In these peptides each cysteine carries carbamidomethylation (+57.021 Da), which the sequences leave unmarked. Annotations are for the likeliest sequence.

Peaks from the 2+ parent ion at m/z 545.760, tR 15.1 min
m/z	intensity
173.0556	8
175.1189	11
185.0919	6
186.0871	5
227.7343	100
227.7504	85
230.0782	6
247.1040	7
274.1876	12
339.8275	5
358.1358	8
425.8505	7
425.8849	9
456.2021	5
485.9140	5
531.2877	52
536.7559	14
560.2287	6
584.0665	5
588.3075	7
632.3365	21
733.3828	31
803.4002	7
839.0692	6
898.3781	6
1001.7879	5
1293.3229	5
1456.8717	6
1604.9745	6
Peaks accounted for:
y5	531.2877
y7	733.3828
y6	632.3365
prec-H2O++	536.7559
y1	175.1189
b4	358.1358
b2	173.0556
b6	560.2287
b3	230.0782
Suggested sequence: DGGQTTPASTR
Assignment confidence: 99%
Next best: nothing close
Elemental formula: C42H71N15O19; Share of listed intensity explained: 34%; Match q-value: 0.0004; Measured neutral mass: 1089.505 Da; Order taken from the database: D1-G2, P7-T10

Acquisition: Proteolysis was carried out with trypsin. The spectra were recorded with HCD fragmentation.